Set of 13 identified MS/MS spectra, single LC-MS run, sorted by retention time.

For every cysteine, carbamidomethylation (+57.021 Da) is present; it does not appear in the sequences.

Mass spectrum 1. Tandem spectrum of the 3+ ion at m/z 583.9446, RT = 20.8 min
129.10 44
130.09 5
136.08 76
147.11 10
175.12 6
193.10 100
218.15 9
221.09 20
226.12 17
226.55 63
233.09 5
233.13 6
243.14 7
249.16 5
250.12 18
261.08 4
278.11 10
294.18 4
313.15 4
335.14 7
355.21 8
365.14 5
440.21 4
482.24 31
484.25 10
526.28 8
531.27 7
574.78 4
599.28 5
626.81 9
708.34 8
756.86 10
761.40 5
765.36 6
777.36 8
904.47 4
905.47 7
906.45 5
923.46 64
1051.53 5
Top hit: GYNYSNKPNLDEHAK 0.99
Annotation: 129.10: y1-H2O, 130.09: y1-NH3, 136.08: Y immonium, 147.11: y1, 193.10: a2, 218.15: y2, 221.09: b2, 243.14: NK internal, 250.12: YN-CO internal, 278.11: YN internal, 335.14: b3, 355.21: y3, 365.14: NYS internal, 440.21: PNLD internal, 484.25: y4, 526.28: y9++, 574.78: y10-NH3++, 599.28: y5, 626.81: y11++, 708.34: y12++, 756.86: y13-NH3++, 765.36: y13++, 905.47: y8-H2O, 923.46: y8

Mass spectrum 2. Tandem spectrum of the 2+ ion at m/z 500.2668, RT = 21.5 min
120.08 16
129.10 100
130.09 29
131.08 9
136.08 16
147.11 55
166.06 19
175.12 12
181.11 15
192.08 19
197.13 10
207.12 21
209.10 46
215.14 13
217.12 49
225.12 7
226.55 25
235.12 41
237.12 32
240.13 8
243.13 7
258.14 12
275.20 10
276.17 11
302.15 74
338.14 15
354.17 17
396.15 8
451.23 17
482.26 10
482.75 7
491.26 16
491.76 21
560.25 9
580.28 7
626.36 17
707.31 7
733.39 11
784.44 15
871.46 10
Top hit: QSGTGFFKK 0.99
Annotation: 120.08: F immonium, 129.10: y1-H2O, 130.09: y1-NH3, 147.11: y1, 275.20: y2, 491.26: prec-H2O++, 491.76: prec-NH3++, 560.25: b6-H2O, 626.36: y5, 707.31: b7-H2O, 784.44: y7, 871.46: y8

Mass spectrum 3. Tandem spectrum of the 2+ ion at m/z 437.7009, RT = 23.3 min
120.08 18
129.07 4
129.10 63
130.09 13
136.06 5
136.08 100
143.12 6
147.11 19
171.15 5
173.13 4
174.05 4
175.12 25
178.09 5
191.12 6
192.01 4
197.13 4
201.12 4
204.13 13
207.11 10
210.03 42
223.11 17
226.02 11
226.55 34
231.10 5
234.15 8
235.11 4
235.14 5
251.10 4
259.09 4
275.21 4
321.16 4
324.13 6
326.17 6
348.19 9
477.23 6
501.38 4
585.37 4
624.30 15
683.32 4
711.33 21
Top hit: YSFENSK 0.99
Annotation: 120.08: F immonium, 129.10: y1-H2O, 130.09: y1-NH3, 136.08: Y immonium, 147.11: y1, 207.11: SF-CO internal, 223.11: a2, 234.15: y2, 235.11: SF internal, 251.10: b2, 348.19: y3, 477.23: y4, 624.30: y5, 711.33: y6

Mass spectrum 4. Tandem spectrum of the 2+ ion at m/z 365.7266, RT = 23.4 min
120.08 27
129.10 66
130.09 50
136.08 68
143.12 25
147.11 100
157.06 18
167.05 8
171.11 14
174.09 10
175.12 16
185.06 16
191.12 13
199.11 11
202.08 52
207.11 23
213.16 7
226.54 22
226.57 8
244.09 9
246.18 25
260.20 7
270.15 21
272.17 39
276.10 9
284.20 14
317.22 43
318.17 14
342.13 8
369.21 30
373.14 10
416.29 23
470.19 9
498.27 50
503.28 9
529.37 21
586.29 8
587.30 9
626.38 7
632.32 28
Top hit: SNLVAVK 0.99
Annotation: 129.10: y1-H2O, 130.09: y1-NH3, 147.11: y1, 174.09: a2, 185.06: b2-NH3, 202.08: b2, 246.18: y2, 284.20: LVA internal, 317.22: y3, 416.29: y4, 529.37: y5, 626.38: y6-NH3

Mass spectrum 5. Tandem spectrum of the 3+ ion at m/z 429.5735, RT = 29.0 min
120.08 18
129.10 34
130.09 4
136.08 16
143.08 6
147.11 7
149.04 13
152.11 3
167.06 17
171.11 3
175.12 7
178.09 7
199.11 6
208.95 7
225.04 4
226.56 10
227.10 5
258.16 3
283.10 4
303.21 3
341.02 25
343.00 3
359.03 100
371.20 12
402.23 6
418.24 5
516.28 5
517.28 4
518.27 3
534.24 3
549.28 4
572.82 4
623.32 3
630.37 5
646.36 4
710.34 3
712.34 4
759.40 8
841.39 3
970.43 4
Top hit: AALGSKELENVR 0.90
Annotation: 143.08: b2, 175.12: y1, 371.20: y3-NH3, 516.28: y9++, 517.28: y4, 572.82: y10++, 630.37: y5, 759.40: y6

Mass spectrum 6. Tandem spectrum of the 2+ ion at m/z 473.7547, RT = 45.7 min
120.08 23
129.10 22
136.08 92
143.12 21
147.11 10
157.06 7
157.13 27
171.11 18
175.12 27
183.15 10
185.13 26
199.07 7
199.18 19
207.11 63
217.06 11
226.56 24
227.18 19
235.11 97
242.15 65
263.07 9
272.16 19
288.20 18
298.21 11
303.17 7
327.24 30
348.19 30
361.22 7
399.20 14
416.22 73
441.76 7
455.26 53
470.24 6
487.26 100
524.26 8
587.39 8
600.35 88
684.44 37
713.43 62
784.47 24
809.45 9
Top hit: M[Oxidation]DPILSVR 0.90
Annotation: 175.12: y1, 199.07: b2-CH4SO, 263.07: b2, 361.22: y3, 441.76: prec-CH4SO++, 587.39: y5, 684.44: y6
Likely interfering peptide: YALLAPSGR (2+, m/z 474.27): 235.11: b2, 348.19: b3, 416.22: y4, 487.26: y5, 600.35: y6, 713.43: y7, 784.47: y8

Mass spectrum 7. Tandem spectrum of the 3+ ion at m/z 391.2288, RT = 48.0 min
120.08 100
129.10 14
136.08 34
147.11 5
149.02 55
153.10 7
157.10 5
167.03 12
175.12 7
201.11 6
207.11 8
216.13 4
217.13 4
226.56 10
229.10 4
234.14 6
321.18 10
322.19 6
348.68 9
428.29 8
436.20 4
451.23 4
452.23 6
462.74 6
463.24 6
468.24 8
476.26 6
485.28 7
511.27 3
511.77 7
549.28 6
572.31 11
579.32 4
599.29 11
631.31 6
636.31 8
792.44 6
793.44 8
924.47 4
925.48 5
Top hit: SKLVIYFSSK 0.99
Annotation: 120.08: F immonium, 129.10: y1-H2O, 136.08: Y immonium, 147.11: y1, 216.13: b2, 234.14: y2, 321.18: y3, 428.29: b4, 468.24: y4, 631.31: y5

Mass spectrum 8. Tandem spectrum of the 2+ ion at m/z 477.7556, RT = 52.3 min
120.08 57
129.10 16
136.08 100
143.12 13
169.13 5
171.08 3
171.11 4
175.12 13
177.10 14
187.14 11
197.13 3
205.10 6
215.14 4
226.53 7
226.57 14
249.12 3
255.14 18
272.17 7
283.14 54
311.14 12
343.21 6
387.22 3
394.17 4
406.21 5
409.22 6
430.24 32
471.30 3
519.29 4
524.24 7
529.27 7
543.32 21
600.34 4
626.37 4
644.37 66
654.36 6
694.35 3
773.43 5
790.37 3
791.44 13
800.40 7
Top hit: YFTISAPR 0.99
Annotation: 120.08: F immonium, 136.08: Y immonium, 175.12: y1, 187.14: TI-CO internal, 197.13: TI-H2O internal, 215.14: TI internal, 249.12: FT internal, 255.14: y2-NH3, 272.17: y2, 283.14: a2, 311.14: b2, 343.21: y3, 387.22: y7-H2O++, 394.17: b3-H2O, 430.24: y4, 543.32: y5, 626.37: y6-H2O, 644.37: y6, 773.43: y7-H2O, 791.44: y7

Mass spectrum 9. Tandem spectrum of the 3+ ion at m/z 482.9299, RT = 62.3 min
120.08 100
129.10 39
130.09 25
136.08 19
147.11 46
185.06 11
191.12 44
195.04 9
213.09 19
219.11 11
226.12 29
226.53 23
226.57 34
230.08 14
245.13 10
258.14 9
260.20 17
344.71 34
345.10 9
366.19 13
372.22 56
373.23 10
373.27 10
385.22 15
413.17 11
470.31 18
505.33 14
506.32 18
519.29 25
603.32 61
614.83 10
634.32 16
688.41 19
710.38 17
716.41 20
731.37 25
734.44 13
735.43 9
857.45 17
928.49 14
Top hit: AFIRDIPDFPQK 0.99
Annotation: 120.08: F immonium, 129.10: y1-H2O, 130.09: y1-NH3, 147.11: y1, 191.12: a2, 213.09: PD internal, 219.11: b2, 226.12: PQ internal, 258.14: y2-NH3, 366.19: y6++, 372.22: y3, 385.22: IRD internal, 519.29: y4, 603.32: b5, 614.83: y10++, 634.32: y5, 688.41: a6, 716.41: b6, 731.37: y6, 928.49: b8

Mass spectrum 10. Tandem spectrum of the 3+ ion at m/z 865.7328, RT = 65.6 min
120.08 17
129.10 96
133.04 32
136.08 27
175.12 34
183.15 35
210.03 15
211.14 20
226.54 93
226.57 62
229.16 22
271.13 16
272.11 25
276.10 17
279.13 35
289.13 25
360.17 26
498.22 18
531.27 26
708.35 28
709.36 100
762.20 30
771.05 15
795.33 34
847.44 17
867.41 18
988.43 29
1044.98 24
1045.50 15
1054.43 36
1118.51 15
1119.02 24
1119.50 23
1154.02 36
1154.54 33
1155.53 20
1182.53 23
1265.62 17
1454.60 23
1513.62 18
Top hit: CKAFISYVIDSEKCVGCTACAR 0.90
Annotation: 120.08: F immonium, 133.04: a1, 136.08: Y immonium, 175.12: y1, 271.13: b2-H2O, 272.11: b2-NH3, 289.13: b2, 360.17: b3, 795.33: y7, 988.43: y17++, 1044.98: y18++, 1054.43: y9, 1118.51: y19++, 1119.02: y19++ iso1, 1154.02: y20++, 1182.53: y10, 1513.62: y13

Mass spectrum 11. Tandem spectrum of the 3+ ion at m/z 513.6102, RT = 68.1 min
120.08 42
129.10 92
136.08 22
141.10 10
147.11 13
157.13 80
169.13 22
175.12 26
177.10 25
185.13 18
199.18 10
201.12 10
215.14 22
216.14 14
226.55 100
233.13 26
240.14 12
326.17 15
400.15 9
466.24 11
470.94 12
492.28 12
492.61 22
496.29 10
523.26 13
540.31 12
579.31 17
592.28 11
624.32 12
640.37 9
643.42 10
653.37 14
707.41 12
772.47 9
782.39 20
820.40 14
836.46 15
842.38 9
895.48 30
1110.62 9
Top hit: M[Oxidation]LETLVEKLTM[Oxidation]AK 0.90
Annotation: 129.10: y1-H2O, 147.11: y1, 201.12: y2-NH3, 233.13: a2, 326.17: b3-CH4SO, 466.24: y4, 492.28: prec-CH4SO+++, 579.31: y5, 643.42: y6-CH4SO, 707.41: y6, 836.46: y7

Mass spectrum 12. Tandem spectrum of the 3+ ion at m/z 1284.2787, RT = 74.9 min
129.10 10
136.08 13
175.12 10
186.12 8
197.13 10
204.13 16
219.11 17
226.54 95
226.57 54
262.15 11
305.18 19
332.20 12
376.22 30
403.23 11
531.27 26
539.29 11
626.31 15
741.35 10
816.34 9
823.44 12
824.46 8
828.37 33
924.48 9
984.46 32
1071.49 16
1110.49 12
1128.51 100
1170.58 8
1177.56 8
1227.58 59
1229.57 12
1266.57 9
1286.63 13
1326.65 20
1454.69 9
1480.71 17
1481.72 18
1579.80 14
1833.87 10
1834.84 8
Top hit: AFIAYKETGSTDPVVTSSYYDTQVVGSGVSDSYATGK 0.99
Annotation: 129.10: y1-H2O, 136.08: Y immonium, 186.12: y2-H2O, 197.13: PV internal, 204.13: y2, 219.11: b2, 305.18: y3, 332.20: b3, 376.22: y4, 403.23: b4, 539.29: y5, 626.31: y6, 741.35: y7, 823.44: b7, 828.37: y8, 924.48: b8, 984.46: y10, 1071.49: y11, 1110.49: y12-H2O, 1128.51: y12, 1227.58: y13, 1326.65: y14, 1454.69: y15, 1480.71: b14, 1481.72: b14 iso1, 1579.80: b15, 1833.87: y18

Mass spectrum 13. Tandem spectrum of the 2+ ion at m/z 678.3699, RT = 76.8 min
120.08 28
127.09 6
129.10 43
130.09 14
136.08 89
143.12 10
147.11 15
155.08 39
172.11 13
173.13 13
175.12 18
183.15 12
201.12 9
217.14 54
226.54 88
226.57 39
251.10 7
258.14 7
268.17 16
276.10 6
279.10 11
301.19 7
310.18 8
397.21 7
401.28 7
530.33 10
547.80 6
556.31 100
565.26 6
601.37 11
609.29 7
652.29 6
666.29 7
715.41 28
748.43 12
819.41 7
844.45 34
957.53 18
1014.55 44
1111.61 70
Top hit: MIPGLENAEILR 0.99
Annotation: 127.09: PG-CO internal, 155.08: PG internal, 175.12: y1, 217.14: a2, 268.17: IPG internal, 397.21: PGLE internal, 401.28: y3, 530.33: y4, 547.80: y10-NH3++, 556.31: y10++, 601.37: y5, 715.41: y6, 844.45: y7, 957.53: y8, 1014.55: y9, 1111.61: y10

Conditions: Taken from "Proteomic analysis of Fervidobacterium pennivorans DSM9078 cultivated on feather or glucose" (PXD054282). Material from Fervidobacterium pennivorans DSM 9078 was analysed. Sample details: strain: DSM 9078; genome: CP003260. Digestion was done with trypsin. Instrument: Orbitrap Exploris 480.